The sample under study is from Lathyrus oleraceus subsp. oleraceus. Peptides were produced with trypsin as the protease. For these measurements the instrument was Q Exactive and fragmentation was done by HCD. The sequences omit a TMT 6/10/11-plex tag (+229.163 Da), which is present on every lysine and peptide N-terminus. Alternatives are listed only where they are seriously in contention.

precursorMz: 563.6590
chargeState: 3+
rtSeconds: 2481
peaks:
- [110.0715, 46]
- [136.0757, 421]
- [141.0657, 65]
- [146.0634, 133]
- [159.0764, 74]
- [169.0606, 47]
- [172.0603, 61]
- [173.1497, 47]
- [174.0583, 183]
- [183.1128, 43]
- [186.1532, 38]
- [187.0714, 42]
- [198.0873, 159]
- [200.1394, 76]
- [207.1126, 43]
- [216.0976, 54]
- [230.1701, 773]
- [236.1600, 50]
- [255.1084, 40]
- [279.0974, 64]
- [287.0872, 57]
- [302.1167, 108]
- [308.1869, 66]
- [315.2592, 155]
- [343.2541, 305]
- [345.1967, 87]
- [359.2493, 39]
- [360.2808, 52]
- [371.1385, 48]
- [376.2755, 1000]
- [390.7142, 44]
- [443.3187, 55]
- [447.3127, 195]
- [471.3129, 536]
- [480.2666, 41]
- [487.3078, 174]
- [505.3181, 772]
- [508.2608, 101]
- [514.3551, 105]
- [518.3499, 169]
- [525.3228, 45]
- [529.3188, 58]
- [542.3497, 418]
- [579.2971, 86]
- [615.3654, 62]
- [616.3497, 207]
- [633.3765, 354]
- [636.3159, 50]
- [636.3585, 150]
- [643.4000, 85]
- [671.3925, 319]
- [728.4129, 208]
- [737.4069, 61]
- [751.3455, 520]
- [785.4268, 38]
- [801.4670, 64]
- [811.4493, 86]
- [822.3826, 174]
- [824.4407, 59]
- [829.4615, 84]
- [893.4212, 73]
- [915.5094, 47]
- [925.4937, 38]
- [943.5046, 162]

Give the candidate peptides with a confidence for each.
IQAEGTNLQEK - 0.99

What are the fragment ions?
y1 376.2755
intact tag 230.1701
y2 505.3181
b2 471.3129
b3 542.3497
y3 633.3765
b4 671.3925
b1 343.2541
b5 728.4129
y3-NH3 616.3497
y2-H2O 487.3078
b7 943.5046
internal-TN-H2O 198.0873
a1 315.2592
a3 514.3551
b6-H2O 811.4493
a4 643.4000
b6 829.4615
internal-GT 159.0764
y3-H2O²⁺ 308.1869
internal-GT-H2O 141.0657
a6 801.4670
y3-H2O 615.3654
a2 443.3187
internal-TN 216.0976
internal-EG-H2O 169.0606
a7 915.5094
b3-NH3 525.3228
internal-EG 187.0714
y1-NH3 359.2493
b7-H2O 925.4937

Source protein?
Seed biotin-containing protein SBP65 (KIW84_057599, A0A9D4X1H4, Pisum sativum), residues 517 to 527.

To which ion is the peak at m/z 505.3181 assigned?
The m/z 505.3181 peak is y2, meaning the last 2 residues (EK), charge 1+.

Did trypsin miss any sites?
No.

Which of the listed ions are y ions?
y1, y2 and y3.